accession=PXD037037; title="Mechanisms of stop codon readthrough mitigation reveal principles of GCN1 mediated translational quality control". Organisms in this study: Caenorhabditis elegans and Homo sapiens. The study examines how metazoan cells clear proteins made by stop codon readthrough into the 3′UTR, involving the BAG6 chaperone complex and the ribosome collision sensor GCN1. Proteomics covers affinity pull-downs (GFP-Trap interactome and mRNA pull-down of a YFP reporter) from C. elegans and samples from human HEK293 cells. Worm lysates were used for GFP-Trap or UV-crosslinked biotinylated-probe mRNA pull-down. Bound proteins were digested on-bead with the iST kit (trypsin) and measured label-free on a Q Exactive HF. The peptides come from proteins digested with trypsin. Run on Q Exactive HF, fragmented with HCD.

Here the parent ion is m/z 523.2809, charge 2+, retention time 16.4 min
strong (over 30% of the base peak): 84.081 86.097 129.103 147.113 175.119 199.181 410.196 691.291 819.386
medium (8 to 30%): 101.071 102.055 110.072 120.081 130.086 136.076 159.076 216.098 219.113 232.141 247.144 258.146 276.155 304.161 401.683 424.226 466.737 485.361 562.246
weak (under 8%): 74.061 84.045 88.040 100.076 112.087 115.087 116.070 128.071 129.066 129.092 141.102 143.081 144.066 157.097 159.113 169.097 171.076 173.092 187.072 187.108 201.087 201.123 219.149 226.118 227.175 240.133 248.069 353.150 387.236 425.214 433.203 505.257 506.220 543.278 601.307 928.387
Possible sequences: {"LIKEEEER": "99%"}
Elemental formula: C44H76N12O17; Theoretical neutral mass: 1044.5451 Da; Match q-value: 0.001; From protein: DUF4476 domain-containing protein (CELE_R148.3, Q8ITY8); Protein positions: 238-245; Neutral mass: 1044.547 Da; Order not shown by the fragments: none
Annotation: 84.045 is imm E-H2O, 84.081 is imm K-NH3, 86.097 is imm L/I, 102.055 is imm E, 112.087 is imm R-NH3, 175.119 is y1, 199.181 is a2, 227.175 is b2, 240.133 is internal-KE-H2O, 258.146 is internal-KE, 304.161 is y2, 401.683 is y6-NH3^2+, 410.196 is y6^2+, 433.203 is y3, 466.737 is y7^2+, 562.246 is y4, 691.291 is y5, 819.386 is y6